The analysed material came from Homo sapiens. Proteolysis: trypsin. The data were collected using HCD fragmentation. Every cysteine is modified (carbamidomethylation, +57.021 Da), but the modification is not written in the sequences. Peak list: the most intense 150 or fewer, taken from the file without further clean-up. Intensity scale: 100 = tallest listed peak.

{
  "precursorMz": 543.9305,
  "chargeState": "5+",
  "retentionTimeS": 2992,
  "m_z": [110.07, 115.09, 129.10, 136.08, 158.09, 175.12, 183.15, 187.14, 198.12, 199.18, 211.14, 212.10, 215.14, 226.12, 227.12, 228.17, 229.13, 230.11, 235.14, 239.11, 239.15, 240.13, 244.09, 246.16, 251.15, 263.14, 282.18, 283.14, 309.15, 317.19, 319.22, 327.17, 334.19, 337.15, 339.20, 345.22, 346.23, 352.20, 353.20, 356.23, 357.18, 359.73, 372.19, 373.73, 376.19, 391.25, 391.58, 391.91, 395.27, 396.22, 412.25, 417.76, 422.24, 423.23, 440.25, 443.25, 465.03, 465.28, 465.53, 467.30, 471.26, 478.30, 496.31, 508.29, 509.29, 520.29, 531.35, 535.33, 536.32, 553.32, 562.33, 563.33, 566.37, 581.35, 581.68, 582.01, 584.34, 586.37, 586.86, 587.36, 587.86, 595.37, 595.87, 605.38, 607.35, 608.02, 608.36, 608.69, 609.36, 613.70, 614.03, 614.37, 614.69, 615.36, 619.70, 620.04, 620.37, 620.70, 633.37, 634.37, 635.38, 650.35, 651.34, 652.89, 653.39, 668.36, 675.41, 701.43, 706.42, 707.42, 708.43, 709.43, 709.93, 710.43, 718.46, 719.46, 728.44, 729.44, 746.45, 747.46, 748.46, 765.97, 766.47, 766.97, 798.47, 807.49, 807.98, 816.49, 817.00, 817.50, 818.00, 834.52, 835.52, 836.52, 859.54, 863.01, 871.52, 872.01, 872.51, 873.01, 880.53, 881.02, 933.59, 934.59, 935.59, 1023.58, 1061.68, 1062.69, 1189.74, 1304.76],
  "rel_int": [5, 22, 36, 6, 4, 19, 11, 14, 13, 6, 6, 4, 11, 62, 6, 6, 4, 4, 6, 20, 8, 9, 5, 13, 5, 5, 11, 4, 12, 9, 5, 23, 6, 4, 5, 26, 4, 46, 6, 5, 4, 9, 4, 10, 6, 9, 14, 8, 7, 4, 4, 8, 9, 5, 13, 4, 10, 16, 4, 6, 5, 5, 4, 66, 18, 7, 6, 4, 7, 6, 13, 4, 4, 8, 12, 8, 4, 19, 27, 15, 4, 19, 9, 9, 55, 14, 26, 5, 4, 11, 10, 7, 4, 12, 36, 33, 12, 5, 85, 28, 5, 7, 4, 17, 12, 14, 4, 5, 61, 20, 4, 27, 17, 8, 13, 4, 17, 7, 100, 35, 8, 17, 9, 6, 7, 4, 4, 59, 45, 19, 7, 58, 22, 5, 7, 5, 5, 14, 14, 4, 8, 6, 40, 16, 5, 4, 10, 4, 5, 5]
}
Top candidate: THLPLALLPQTLLDQKVKVVYVAR [0.99]
Mods: none
Elemental formula: C127H215N33O32
Calculated monoisotopic mass: 2714.6211 Da
Precursor error: -1.8 ppm
Explained intensity: 82%
Bonds covered: 21 of 23
Order not fixed by the main ion series: T1-H2, P4-L5
Ion assignments:
175.12  y1
246.16  y2
345.22  y3
508.29  y4
607.35  y5
706.42  y6
834.52  y7
417.76  y7(2+)
933.59  y8
467.30  y8(2+)
1061.68  y9
531.35  y9(2+)
1189.74  y10
595.37  y10(2+)
1304.76  y11
652.89  y11(2+)
709.43  y12(2+)
765.97  y13(2+)
816.49  y14(2+)
880.53  y15(2+)
619.70  y16(3+)
496.31  y22(5+)
239.11  b2
352.20  b3
562.33  b5
633.37  b6
317.19  b6(2+)
746.45  b7
373.73  b7(2+)
859.54  b8
158.09  y1-NH3
229.13  y2-NH3
586.86  y10-NH3(2+)
807.49  y14-H2O(2+)
871.52  y15-H2O(2+)
872.01  y15-NH3(2+)
334.19  b3-H2O
615.36  b6-H2O
728.44  b7-H2O
605.38  a6
718.46  a7
183.15  internal LP-CO
187.14  internal TL-CO
198.12  internal PQ-CO
211.14  internal LP
212.10  internal QT-H2O
215.14  internal TL
226.12  internal PQ
228.17  internal KV
230.11  internal QT
235.14  internal VY-CO
244.09  internal DQ
251.15  internal HL
263.14  internal VY
282.18  internal PLA
309.15  internal PQT-H2O
327.17  internal PQT
339.20  internal LPQ
356.23  internal QKV
357.18  internal LDQ
372.19  internal DQK
395.27  internal LPLA
440.25  internal LPQT
443.25  internal TLLD
471.26  internal DQKV
668.36  internal PQTLLD
110.07  imm(H)
136.08  imm(Y)
227.12  internal PQ+i
346.23  y3+i
353.20  b3+i
509.29  y4+i
563.33  b5+i
587.36  y10-NH3(2+)+i
587.86  y10-NH3(2+)+2i
595.87  y10(2+)+i
608.36  y5+i
609.36  y5+2i
620.04  y16(3+)+i
620.37  y16(3+)+2i
620.70  y16(3+)+3i
634.37  b6+i
635.38  b6+2i
653.39  y11(2+)+i
707.42  y6+i
708.43  y6+2i
709.93  y12(2+)+i
710.43  y12(2+)+2i
719.46  a7+i
729.44  b7-H2O+i
747.46  b7+i
748.46  b7+2i
766.47  y13(2+)+i
766.97  y13(2+)+2i
807.98  y14-H2O(2+)+i
817.00  y14(2+)+i
817.50  y14(2+)+2i
818.00  y14(2+)+3i
835.52  y7+i
836.52  y7+2i
872.51  y15-NH3(2+)+i
873.01  y15-NH3(2+)+2i
881.02  y15(2+)+i
934.59  y8+i
935.59  y8+2i
1062.69  y9+i